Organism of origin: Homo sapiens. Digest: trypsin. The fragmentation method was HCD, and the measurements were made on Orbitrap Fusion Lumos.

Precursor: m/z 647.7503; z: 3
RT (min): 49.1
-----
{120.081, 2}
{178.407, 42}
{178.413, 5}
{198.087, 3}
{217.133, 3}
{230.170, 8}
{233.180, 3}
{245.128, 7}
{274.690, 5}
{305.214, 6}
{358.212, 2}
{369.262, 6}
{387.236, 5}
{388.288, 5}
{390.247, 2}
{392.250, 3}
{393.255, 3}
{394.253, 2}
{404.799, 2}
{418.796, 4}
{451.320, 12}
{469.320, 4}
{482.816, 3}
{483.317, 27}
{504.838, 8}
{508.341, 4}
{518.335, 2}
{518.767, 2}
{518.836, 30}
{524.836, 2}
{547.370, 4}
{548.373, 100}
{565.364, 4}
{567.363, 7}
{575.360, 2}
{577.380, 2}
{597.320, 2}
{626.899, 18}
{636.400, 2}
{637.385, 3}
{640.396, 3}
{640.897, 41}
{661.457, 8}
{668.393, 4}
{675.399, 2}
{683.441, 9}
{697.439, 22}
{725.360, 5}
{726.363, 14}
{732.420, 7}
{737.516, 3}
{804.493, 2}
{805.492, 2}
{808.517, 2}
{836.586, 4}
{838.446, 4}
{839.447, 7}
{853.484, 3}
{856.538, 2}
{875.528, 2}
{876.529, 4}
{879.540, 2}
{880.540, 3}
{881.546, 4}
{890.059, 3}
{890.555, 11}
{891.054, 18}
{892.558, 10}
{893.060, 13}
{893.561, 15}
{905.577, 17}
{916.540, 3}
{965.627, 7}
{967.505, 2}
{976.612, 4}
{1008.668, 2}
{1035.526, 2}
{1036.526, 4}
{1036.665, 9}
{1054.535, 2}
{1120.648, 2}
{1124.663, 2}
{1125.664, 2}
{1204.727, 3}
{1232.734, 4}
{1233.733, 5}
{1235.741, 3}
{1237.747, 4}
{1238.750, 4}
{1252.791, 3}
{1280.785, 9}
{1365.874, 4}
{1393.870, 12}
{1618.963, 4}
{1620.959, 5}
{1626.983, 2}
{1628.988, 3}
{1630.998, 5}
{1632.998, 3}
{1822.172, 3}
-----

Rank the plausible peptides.
[+304.2071]-K[+304.2071]VEAPFIPK[+304.2071]
Reliability: 0.99

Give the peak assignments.
451.320 = y1, 548.373 = y2, 274.690 = y2^2+, 661.457 = y3, 905.577 = y5, 976.612 = y6, 1204.727 = y8, 737.516 = b1, 369.262 = b1^2+, 836.586 = b2, 418.796 = b2^2+, 965.627 = b3, 483.317 = b3^2+, 1036.665 = b4, 518.836 = b4^2+, 567.363 = b5^2+, 1280.785 = b6, 640.897 = b6^2+, 1393.870 = b7, 697.439 = b7^2+, 1008.668 = a4, 1252.791 = a6, 1365.874 = a7, 217.133 = int PF-28, 245.128 = int PF, 358.212 = int PFI, 120.081 = F immonium, 305.214 = tag ion

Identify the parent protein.
cAMP-dependent protein kinase catalytic subunit alpha (PRKACA, P17612), residues 310 to 318; the same sequence is also encoded elsewhere (other genes: 2).